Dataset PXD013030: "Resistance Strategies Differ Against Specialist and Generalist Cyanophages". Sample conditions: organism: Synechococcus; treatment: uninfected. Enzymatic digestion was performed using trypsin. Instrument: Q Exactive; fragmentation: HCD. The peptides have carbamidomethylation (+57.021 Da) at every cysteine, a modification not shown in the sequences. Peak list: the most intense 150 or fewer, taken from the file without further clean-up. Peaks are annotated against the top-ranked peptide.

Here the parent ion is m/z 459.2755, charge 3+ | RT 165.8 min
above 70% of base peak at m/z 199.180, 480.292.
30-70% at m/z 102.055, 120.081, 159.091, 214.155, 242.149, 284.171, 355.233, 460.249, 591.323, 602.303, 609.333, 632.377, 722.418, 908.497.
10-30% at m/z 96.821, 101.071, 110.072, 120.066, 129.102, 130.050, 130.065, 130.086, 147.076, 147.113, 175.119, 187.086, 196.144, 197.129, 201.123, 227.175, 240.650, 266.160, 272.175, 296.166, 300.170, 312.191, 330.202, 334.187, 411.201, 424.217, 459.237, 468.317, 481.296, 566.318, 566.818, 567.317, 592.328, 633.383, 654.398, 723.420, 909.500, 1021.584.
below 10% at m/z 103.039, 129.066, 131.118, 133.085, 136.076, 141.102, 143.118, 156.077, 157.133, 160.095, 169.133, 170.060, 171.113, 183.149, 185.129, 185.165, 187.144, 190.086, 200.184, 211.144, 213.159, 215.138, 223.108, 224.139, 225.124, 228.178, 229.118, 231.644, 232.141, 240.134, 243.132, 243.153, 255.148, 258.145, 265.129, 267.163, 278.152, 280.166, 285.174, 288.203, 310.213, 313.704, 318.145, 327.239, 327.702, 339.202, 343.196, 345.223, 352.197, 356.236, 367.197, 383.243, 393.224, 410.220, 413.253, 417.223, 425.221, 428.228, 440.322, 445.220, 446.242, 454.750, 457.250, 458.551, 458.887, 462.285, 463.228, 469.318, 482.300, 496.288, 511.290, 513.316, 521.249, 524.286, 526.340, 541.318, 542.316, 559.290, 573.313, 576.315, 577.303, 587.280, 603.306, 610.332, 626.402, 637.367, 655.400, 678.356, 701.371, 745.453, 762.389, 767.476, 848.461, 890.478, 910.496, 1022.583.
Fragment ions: [(147.113, "y1 +K"), (284.171, "y2 +H"), (383.243, "y3 +V"), (480.292, "y4 +P"), (240.650, "y4++"), (609.333, "y5 +E"), (722.418, "y6 +I"), (908.497, "y7 +W"), (454.750, "y7++"), (1021.584, "y8 +I"), (511.290, "y8++"), (227.175, "b2 +LL"), (355.233, "b3 +Q"), (468.317, "b4 +I"), (654.398, "b5 +W"), (767.476, "b6 +I"), (129.102, "y1-H2O"), (130.086, "y1-NH3"), (266.160, "y2-H2O"), (462.285, "y4-H2O"), (591.323, "y5-H2O"), (296.166, "y5-H2O++"), (890.478, "y7-H2O"), (446.242, "y7-NH3++"), (566.318, "y9-H2O++"), (637.367, "b5-NH3"), (199.180, "a2"), (327.239, "a3"), (440.322, "a4"), (626.402, "a5"), (169.133, "internal-PV-CO"), (197.129, "internal-PV"), (214.155, "internal-LQ-CO"), (215.138, "internal-IE-CO"), (225.124, "internal-IE-H2O"), (242.149, "internal-LQ"), (243.132, "internal-IE"), (272.175, "internal-IW-CO"), (300.170, "internal-IW"), (334.187, "internal-PVH"), (413.253, "internal-IWI"), (428.228, "internal-QIW"), (463.228, "internal-EPVH"), (101.071, "Imm-Q"), (102.055, "Imm-E"), (110.072, "Imm-H"), (159.091, "Imm-W"), (160.095, "Imm-W isotope"), (200.184, "a2 isotope"), (228.178, "b2 isotope"), (243.153, "internal-LQ isotope"), (267.163, "y2-H2O isotope"), (285.174, "y2 isotope"), (356.236, "b3 isotope"), (469.318, "b4 isotope"), (481.296, "y4 isotope"), (482.300, "y4 2nd isotope"), (566.818, "y9-H2O++ isotope"), (567.317, "y9-H2O++ 2nd isotope"), (592.328, "y5-H2O isotope"), (610.332, "y5 isotope"), (655.400, "b5 isotope"), (723.420, "y6 isotope"), (909.500, "y7 isotope"), (910.496, "y7 2nd isotope"), (1022.583, "y8 isotope")]
Best hit: LLQIWIEPVHK
Probability correct: 0.99
Modified residues: none
Molecular formula: C67H106N16O15
Calculated mass: 1374.8024 Da
Precursor error: +1.7 ppm
Bonds covered: 9 of 10
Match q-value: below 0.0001
Neutral mass: 1374.805 Da
Residues whose order the peaks leave open: none